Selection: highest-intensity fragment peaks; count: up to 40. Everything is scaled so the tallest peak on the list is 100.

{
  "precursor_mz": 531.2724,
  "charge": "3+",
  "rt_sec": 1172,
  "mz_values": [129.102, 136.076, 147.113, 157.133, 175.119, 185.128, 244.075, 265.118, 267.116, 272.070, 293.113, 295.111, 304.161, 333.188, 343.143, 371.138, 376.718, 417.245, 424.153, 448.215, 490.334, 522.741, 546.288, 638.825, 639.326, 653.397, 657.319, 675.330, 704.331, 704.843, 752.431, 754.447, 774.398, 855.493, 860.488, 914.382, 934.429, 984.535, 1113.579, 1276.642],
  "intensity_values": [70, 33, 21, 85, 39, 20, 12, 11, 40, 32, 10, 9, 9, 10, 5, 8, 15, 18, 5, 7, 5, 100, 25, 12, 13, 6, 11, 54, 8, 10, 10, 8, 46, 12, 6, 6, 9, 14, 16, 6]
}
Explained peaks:
147.113 y1
490.334 y4
653.397 y5
754.447 y6
855.493 y7
984.535 y8
1113.579 y9
1276.642 y10
638.825 y10++
185.128 b2
129.102 y1-H2O
157.133 a2
424.153 internal MYE
136.076 immonium Y
639.326 y10++ 13C
Peptide: AIMYEETTYSKKK [confident]
Modifications: none
Formula: C71H114N16O23S
Monoisotopic mass: 1590.7963 Da
Explained intensity: 39%
Backbone bonds with an ion: 9 of 12
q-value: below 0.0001
Species: Homo sapiens

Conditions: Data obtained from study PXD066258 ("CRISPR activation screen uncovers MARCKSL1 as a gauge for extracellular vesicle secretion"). Sample origin: Homo sapiens. Proteins were cut into peptides with trypsin. How were the ions fragmented? By HCD.